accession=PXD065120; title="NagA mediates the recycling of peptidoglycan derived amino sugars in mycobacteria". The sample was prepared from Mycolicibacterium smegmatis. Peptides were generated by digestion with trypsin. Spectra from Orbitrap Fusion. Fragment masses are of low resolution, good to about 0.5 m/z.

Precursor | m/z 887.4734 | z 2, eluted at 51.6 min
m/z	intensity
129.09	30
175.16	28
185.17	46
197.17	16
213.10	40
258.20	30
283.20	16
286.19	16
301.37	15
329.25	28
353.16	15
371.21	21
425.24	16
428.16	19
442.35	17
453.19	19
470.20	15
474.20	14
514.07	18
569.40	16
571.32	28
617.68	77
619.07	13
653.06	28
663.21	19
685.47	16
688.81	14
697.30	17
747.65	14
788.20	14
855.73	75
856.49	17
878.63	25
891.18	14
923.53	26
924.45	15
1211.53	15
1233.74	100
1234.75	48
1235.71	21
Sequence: IVADAAPGGVHTNPWLR
Estimated confidence: 0.99
PTMs: none; Chemical formula: C80H124N24O22; Theoretical neutral mass: 1772.9322 Da; Precursor error: +0.0 ppm; Intensity explained: 53%; Backbone bonds with an ion: 8 of 16; Source protein: Restriction endonuclease (MSMEG_3214, A0QX90); Residues: 18-34; Precursor neutral mass: 1772.932 Da; Residues the ladder does not order: I1-V2, A3-A5, P7-V10, H11-T12, W15-L16
Fragment annotation:
1233.74: y11+
617.68: y11++
1234.75: y11+ isotope
185.17: a2+
213.10: b2+
175.16: y1+
571.32: y4+
653.06: y12++
923.53: y7+
878.63: precursor-H2O++
371.21: a4+
442.35: a5+
685.47: y5+
924.45: y7+ isotope
470.20: b5+
474.20: y3+